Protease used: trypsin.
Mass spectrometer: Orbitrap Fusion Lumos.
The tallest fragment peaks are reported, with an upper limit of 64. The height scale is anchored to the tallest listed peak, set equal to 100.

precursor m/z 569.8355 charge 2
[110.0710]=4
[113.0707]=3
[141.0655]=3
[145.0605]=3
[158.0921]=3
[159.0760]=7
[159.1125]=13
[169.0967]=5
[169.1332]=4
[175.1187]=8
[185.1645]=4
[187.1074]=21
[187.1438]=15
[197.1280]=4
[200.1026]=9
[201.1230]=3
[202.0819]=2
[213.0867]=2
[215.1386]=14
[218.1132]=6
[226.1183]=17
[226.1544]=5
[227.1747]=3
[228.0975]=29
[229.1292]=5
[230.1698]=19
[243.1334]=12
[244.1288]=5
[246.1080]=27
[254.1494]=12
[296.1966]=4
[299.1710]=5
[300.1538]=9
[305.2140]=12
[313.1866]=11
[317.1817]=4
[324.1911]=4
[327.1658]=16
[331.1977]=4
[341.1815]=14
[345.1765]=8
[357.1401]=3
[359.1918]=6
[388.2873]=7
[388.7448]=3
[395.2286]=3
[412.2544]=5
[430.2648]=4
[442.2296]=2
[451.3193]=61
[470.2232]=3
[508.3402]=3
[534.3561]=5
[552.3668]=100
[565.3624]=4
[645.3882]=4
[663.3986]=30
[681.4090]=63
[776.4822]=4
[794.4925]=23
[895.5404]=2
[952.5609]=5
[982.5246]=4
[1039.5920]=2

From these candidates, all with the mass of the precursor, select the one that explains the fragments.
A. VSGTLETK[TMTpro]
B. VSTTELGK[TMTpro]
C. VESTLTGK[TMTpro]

(A)

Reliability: confident
Peak annotations:
internal GT-H2O	141.0655
internal SG	145.0605
internal GT	159.0760
a2	159.1125
b2-H2O	169.0967
b2	187.1074
internal TL-CO	187.1438
internal TL-H2O	197.1280
internal TL	215.1386
b3-H2O	226.1183
internal SGT-H2O	228.0975
internal LE	243.1334
b3	244.1288
internal SGT	246.1080
whole tag	305.2140
a4	317.1817
b4-H2O	327.1658
b4	345.1765
internal SGTL	359.1918
y4-H2O++	388.7448
y1	451.3193
y2-H2O	534.3561
y2	552.3668
y3-H2O	663.3986
y3	681.4090
y4-H2O	776.4822
y4	794.4925
y5	895.5404
y6	952.5609
y7	1039.5920